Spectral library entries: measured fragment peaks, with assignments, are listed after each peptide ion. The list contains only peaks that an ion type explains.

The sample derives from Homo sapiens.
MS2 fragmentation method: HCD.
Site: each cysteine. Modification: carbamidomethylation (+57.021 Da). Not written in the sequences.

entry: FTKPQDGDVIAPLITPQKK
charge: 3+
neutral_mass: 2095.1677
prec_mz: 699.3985
MZ,intensity,assignment
120.082,9,imm F
129.103,40,y1-H2O
147.114,6,y1
169.099,5,int AP
183.150,14,int PL-CO
211.145,13,int PL
226.120,14,int PQ
230.152,9,int TK
354.215,6,int KPQ
425.281,7,int PLIT
445.210,10,b8^2+
462.801,59,y8^2+
494.744,8,b9^2+
498.317,8,y9^2+
500.321,48,y4
513.197,12,int PQDGD
601.371,38,y5
714.456,34,y6
889.420,25,b8
924.596,100,y8
970.473,12,b9-H2O
988.480,43,b9
995.623,27,y9
1172.604,10,b11
Est. probability: 0.99

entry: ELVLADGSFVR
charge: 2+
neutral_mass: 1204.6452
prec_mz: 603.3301
MZ,intensity,assignment
120.081,10,imm F
158.092,5,y1-NH3
175.119,19,y1
185.165,13,int LV-CO
213.159,10,int LV
215.139,78,a2
225.124,9,b2-H2O
243.134,64,b2
257.161,3,y2-NH3
284.197,4,int VLA
324.192,16,b3-H2O
342.202,19,b3
508.287,4,y4
547.300,4,y5-H2O
565.309,60,y5
662.325,3,y6-H2O
680.335,46,y6
751.373,100,y7
864.457,100,y8
963.523,36,y9
Est. probability: 0.99

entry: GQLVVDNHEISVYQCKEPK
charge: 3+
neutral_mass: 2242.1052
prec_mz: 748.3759
MZ,intensity,assignment
110.072,16,imm H
129.102,26,y1-H2O
130.086,8,y1-NH3
136.075,9,imm Y
147.113,14,y1
169.061,38,b2-NH3
185.165,10,int LV-CO
186.087,100,b2
213.159,6,int LV
226.154,8,y2-H2O
244.165,35,y2
282.145,5,b3-NH3
289.132,5,int CK
299.171,35,b3
355.197,10,y3-H2O
373.208,22,y3
398.241,6,b4
418.174,5,int CKE
496.178,4,int DNHE
661.333,8,y5
759.378,11,y12^2+
789.396,7,y6
816.399,9,y13^2+
873.906,13,y14^2+
914.929,5,y15-NH3^2+
923.444,31,y15^2+
952.455,14,y7
964.462,5,y16-NH3^2+
972.977,24,y16^2+
1029.518,18,y17^2+
1138.560,17,y9
1251.641,12,y10
1380.686,6,y11
Est. probability: 0.99

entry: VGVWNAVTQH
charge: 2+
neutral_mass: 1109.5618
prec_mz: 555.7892
MZ,intensity,assignment
110.072,5,imm H
129.102,4,a2
156.077,26,y1
157.097,14,b2
159.092,24,imm W
201.124,2,int VT
228.171,2,a3
256.166,26,b3
258.161,5,int VW-CO
266.125,4,y2-H2O
267.109,6,y2-NH3
284.136,7,y2
286.156,14,int VW
301.131,7,int WN
343.177,5,int GVW
372.167,4,int WNA
385.183,49,y3
400.197,2,int VWN
414.249,11,a4
419.697,16,y7-NH3^2+
428.210,22,y7^2+
442.245,15,b4
466.246,2,y4-H2O
471.238,4,int VWNA
477.744,15,y8^2+
484.252,43,y4
497.743,2,y9-NH3^2+
506.257,4,y9^2+
539.263,16,b5-NH3
546.786,8,parent-H2O^2+
547.280,13,parent-NH3^2+
610.298,15,b6-NH3
627.326,9,b6
651.319,2,y6-H2O
652.309,5,y6-NH3
669.332,81,y6
709.370,6,b7-NH3
726.398,9,b7
837.403,2,y7-H2O
855.412,100,y7
954.482,7,y8
1011.503,23,y9
Est. probability: 0.99

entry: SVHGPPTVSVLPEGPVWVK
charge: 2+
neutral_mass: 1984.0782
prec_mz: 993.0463
MZ,intensity,assignment
147.113,13,y1
159.092,31,imm W
195.088,22,int HG
246.181,18,y2
306.156,45,b3-H2O
324.166,86,b3
381.188,63,b4
432.261,35,y3
480.241,13,int PEGPV
628.385,10,y5
666.323,11,int PEGPVW
685.403,35,y6
757.401,13,b8-H2O
775.408,21,b8
802.955,61,y15^2+
899.996,68,y17^2+
911.498,100,y8
943.495,13,b10-H2O
961.508,19,b10
1024.581,36,y9
1074.594,75,b11
1123.650,10,y10
1210.683,38,y11
1300.690,22,b13
1309.743,14,y12
1357.720,16,b14
1507.849,25,y14
1553.831,22,b16
1604.906,61,y15
1661.932,63,y16
Est. probability: 0.99